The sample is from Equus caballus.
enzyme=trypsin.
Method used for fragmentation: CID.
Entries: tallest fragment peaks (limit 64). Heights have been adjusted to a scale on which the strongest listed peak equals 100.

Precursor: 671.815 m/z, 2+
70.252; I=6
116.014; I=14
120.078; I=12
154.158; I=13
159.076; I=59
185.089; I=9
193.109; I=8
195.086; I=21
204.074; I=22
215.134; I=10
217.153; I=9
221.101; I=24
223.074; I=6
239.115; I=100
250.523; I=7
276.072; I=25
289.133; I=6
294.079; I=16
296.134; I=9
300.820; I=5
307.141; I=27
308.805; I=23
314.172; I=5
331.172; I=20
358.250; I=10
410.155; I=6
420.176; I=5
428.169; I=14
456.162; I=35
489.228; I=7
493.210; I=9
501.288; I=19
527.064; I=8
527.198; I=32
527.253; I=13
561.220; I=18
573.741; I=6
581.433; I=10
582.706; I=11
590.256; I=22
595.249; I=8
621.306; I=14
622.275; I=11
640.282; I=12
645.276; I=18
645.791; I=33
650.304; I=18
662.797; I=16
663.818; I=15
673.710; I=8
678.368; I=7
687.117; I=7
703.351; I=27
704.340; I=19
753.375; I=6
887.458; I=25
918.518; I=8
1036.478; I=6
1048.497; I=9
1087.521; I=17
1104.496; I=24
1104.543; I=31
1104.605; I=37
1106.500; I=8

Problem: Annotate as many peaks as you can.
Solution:
y2 +C[Carbamidomethyl]K: 307.141
y5 +PAD: 590.256
y8 +AIL: 887.458
b2 +TH: 239.115
b3 +G: 296.134
b4 +C[Carbamidomethyl]: 456.162
b5 +A: 527.198
b6 +I: 640.282
b10: 1036.478
y2-H2O: 289.133
b2-H2O: 221.101
b6-H2O: 622.275
a4: 428.169

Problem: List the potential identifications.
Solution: THGC[Carbamidomethyl]AILPADC[Carbamidomethyl]K (prob. 99%)

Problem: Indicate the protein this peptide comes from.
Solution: Beta-defensin 33 (A0A9L0SY53), residues 42 to 53; the same sequence is also encoded elsewhere (other genes: 1).

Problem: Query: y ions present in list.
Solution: y2, y5 and y8.

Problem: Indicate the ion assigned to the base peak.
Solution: The ion at m/z 239.115 is b2, corresponding to the first 2 residues (TH), charge 1+.